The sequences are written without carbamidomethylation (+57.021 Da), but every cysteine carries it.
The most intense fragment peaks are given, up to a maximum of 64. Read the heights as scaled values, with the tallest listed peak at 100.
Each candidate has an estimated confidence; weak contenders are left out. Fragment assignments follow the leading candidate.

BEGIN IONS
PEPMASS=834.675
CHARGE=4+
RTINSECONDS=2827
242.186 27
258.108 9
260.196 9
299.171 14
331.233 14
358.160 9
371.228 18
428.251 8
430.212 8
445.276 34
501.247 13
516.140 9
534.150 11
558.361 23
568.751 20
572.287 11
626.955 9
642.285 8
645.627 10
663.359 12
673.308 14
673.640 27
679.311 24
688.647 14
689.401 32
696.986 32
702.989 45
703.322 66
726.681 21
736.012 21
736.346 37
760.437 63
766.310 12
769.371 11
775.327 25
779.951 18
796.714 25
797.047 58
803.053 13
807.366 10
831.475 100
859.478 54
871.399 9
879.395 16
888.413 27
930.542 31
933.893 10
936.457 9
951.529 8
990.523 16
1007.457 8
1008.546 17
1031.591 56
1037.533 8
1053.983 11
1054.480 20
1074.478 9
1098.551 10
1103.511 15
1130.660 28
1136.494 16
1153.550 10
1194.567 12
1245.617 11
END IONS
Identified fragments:
260.196,y2
331.233,y3
445.276,y4
558.361,y5
689.401,y6
760.437,y7
831.475,y8
930.542,y9
1031.591,y10
1130.660,y11
242.186,b2
371.228,b3
775.327,b6
888.413,b7
1098.551,b9
1245.617,b10
645.627,b16^3
679.311,b17^3
1053.983,b18^2
702.989,b18^3
1103.511,b19^2
736.012,b19^3
428.251,y4-17
642.285,b5-18
1194.567,b21-18^2
299.171,int INA
430.212,int AMIN
534.150,int EECD
703.322,b18^3 M+1
736.346,b19^3 M+1
1054.480,b18^2 M+1
Peptide matches: {"LKEECDIPIFHDDQHGTAVVTVAAMINALK": "high"}
Modifications: only the fixed ones | Chemical formula: C146H235N39O46S2 | Theoretical neutral mass: 3334.6690 Da | Intensity explained: 60% | Precursor neutral mass: 3334.671 Da
Looks chimeric with: HADNNVDIQEFMVMPVGAVNFR (3+), giving y6 663.359, b7 766.310, y8 859.478, b8 879.395, y9 990.523, b9 1007.457, b10 1136.494

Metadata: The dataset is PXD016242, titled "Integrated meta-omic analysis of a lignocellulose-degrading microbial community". Sample conditions: organism: SEM1b microbial consortium (Ruminiclostridium thermocellum, Coprothermobacter proteolyticus, Methanothermobacter thermautotrophicus and others); material: cells from culture; medium: spruce cellulose medium; time: 13 h. Enzyme used for proteolysis: trypsin. Which instrument and fragmentation? Q Exactive and HCD.